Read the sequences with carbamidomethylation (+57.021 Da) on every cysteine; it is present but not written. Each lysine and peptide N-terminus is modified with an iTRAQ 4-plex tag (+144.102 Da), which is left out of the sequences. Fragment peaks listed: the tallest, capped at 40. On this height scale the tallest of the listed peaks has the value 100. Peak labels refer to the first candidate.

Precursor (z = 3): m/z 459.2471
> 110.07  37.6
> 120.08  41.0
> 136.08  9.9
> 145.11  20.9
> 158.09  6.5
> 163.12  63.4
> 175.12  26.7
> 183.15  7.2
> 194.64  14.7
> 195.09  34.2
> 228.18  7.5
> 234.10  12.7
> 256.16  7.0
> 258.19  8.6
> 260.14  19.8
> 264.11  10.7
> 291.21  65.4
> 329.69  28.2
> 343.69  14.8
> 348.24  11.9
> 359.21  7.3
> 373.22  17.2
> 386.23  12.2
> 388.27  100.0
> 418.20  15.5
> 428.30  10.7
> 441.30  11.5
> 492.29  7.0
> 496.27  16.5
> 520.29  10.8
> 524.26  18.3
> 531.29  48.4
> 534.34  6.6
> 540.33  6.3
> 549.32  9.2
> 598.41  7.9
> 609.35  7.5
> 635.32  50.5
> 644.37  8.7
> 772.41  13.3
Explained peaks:
| m/z | ion |
|---|---|
| 120.08 | immonium F |
| 145.11 | intact tag |
| 158.09 | y1-NH3 |
| 175.12 | y1 |
| 260.14 | b1 |
| 373.22 | b2 |
| 418.20 | y3 |
| 492.29 | a3 |
| 520.29 | b3 |
| 531.29 | y4 |
| 635.32 | b4 |
| 644.37 | y5 |
Suggested sequence: DLFDPIIQDR
Estimated confidence: 0.99
Modified residues: only the fixed ones; Elemental formula: C59[13C]3H98N15[15N]O19; Theoretical neutral mass: 1374.7265 Da; Mass error: -5.1 ppm; Share of listed intensity explained: 33%; Backbone bonds with an ion: 8 of 9; Taxon: Mus musculus; Order not shown by the fragments: Q8-D9

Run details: The sample was obtained from Mus musculus. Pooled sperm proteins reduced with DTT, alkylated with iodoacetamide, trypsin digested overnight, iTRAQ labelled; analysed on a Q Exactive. Sample details: material: sperm; itraq mix: Cmtm4 knockout and wild type. The digestion used trypsin. Which instrument? Q Exactive.